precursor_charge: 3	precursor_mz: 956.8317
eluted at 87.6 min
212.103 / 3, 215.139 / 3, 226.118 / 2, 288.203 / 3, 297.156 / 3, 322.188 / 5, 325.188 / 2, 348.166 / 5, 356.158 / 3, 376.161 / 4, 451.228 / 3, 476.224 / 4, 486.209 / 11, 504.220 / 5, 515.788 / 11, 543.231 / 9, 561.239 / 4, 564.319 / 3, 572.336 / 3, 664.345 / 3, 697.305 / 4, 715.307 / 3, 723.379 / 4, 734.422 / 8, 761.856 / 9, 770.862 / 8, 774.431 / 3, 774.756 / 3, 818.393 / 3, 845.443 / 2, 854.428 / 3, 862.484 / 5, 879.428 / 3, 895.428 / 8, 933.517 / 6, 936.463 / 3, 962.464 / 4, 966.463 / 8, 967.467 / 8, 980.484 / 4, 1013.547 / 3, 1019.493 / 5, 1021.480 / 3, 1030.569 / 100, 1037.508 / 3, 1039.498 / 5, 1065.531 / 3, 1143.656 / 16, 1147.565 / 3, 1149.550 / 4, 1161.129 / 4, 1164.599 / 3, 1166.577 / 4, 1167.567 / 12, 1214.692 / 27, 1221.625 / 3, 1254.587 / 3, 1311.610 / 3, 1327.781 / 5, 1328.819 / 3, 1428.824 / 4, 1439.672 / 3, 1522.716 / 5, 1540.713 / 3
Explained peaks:
212.103,GPG internal
215.139,TI internal
226.118,y(3)^2
297.156,PAQ internal
322.188,y(2)
325.188,PGGL internal
348.166,a(5)
376.161,b(5)
451.228,y(3)
476.224,a(7)
486.209,b(7)-H2O
504.220,b(7)
515.788,y(9)^2
543.231,b(8)-H2O
561.239,b(8)
564.319,y(4)
572.336,y(10)^2
697.305,b(10)-H2O
715.307,b(10)
734.422,y(6)
845.443,y(7)-NH3
862.484,y(7)
933.517,y(8)
1013.547,y(9)-NH3
1021.480,b(14)-H2O
1030.569,y(9)
1039.498,b(14)
1143.656,y(10)
1149.550,b(15)-H2O
1167.567,b(15)
1214.692,y(11)
1254.587,b(16)
1311.610,b(17)
1327.781,y(12)
1428.824,y(13)
1439.672,b(18)
1522.716,b(19)-H2O
1540.713,b(19)
Best candidate: GGGGFGAGPGPGGLQSGQTIALPAQGLIEFR at M+1 - 0.90
Theoretical neutral mass: 2866.4726 Da; Intensity explained: 73%; Backbone bonds with an ion: 19 of 30; Source protein: Transcriptional regulator protein Pur-beta (PURB, Q96QR8)

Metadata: The sample was sourced from Homo sapiens. Conditions of this sample: material: lung tissue; clinical group: lung adenocarcinoma tumor; method: nanoLC-MS/MS, Q Exactive Plus, data-dependent, label-free. Proteins were cut into peptides with trypsin. The experiment used HCD for fragmentation.